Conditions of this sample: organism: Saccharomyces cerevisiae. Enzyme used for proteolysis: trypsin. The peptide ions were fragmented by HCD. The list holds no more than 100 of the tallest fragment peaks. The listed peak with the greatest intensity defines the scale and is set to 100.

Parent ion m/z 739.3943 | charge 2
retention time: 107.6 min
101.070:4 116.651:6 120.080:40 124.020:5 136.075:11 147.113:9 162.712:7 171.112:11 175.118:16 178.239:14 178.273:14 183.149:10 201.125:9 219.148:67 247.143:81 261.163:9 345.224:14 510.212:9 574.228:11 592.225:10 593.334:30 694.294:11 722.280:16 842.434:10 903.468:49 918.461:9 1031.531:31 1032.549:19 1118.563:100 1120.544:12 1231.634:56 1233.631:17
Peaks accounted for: y1 (175.118); y3 (345.224); y5 (593.334); y7 (903.468); y8 (1031.531); y9 (1118.563); y10 (1231.634); b2 (247.143); a2 (219.148); GL internal (171.112); Imm-Q (101.070); Imm-F (120.080); Imm-Y (136.075)
Candidates:
1. VFLSQYFFTGLR (very high, 99%)
Molecular formula: C73H104N16O17 | Intensity explained: 71% | Bonds covered: 7 of 11 | Precursor neutral mass: 1476.774 Da | Stretches of unproven order: V1-F2, Y6-F7, F8-T9, G10-L11